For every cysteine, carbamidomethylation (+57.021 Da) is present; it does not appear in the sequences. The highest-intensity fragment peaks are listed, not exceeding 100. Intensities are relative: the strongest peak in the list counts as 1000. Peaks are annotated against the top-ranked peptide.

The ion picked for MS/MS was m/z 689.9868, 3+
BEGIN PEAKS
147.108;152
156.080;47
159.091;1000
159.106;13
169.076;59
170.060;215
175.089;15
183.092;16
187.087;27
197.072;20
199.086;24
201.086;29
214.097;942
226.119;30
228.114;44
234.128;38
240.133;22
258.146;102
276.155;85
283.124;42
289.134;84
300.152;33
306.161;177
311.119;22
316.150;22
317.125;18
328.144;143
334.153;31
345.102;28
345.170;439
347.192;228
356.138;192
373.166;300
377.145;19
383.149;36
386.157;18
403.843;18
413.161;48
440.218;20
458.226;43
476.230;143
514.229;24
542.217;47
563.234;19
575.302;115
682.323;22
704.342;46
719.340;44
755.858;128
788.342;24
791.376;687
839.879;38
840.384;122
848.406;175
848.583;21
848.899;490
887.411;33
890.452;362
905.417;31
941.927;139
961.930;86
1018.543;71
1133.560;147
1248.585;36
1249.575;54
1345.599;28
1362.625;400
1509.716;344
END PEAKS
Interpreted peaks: 159.091 (W immonium); 201.086 (internal EA); 258.146 (y2-H2O); 276.155 (y2); 300.152 (internal VEA); 306.161 (internal WF-CO); 316.150 (internal VSE); 334.153 (internal WF); 345.102 (internal NDD); 345.170 (a2); 347.192 (y3); 373.166 (b2); 377.145 (internal FND); 458.226 (y4-H2O); 476.230 (y4); 575.302 (y5); 704.342 (y6); 788.342 (b12-NH3²⁺); 791.376 (y7); 839.879 (y14-NH3²⁺); 848.406 (y14²⁺); 890.452 (y8); 1018.543 (y9); 1133.560 (y10); 1248.585 (y11); 1345.599 (y12-NH3); 1362.625 (y12); 1509.716 (y13)
Rank 1: WWWFNDDKVSEVEAEK (very strong, 99%)
PTMs: none
Chemical formula: C97H130N22O29
Share of listed intensity explained: 59%
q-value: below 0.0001
Organism: Sordaria macrospora

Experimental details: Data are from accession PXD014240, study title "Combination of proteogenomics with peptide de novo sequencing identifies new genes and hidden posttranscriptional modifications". Biological source: Sordaria macrospora. Sample details: strain: R19027 (wild type); genotype: wild type; genome: PRJNA391581; material: mycelium; time: 7 days; medium: BMM liquid medium; method: trypsin digestion, pH 8. Protein cleavage by trypsin.